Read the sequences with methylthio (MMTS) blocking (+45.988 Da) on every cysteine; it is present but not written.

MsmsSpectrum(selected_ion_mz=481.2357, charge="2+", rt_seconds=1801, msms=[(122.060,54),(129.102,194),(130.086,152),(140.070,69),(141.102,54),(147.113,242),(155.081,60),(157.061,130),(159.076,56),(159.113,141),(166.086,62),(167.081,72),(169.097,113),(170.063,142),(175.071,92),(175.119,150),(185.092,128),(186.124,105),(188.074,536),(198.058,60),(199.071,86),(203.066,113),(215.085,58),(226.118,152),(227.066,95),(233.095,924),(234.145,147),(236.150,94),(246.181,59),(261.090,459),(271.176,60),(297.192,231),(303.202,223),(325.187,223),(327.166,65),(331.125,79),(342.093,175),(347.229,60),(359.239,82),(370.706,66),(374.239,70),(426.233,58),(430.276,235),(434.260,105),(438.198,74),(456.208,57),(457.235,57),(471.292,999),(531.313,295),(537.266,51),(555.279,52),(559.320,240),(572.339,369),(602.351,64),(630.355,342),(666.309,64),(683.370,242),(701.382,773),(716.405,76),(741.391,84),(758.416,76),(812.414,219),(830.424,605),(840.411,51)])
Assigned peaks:
m/z 471.29: y5
m/z 233.10: a2
m/z 701.38: y7
m/z 830.42: y8
m/z 261.09: b2
m/z 572.34: y6
m/z 683.37: y7-18
m/z 147.11: y1
m/z 303.20: y3
m/z 325.19: int PAGV
m/z 812.41: y8-18
m/z 129.10: y1-18
m/z 130.09: y1-17
m/z 226.12: int PAG
m/z 169.10: int PA
m/z 236.15: y5^2+
m/z 374.24: y4
m/z 327.17: int TPAG
m/z 246.18: y2
m/z 141.10: int PA-28
Peptide call: MEETPAGVK
How sure: high, 99%
Other possibilities: none in contention
Modifications: none; Calculated monoisotopic mass: 960.4586 Da; Explained intensity: 55%; Bond coverage: 8 of 8; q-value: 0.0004; From protein: DRBM domain-containing protein (AXG93_3756s1210, A0A176VI63); Residues: 256-264; Species: Marchantia polymorpha; Residues whose order the peaks leave open: none

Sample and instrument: The biological source of the sample is Marchantia polymorpha. Digestion protease: trypsin. Spectra were acquired by HCD fragmentation; the instrument was Orbitrap Exploris 480.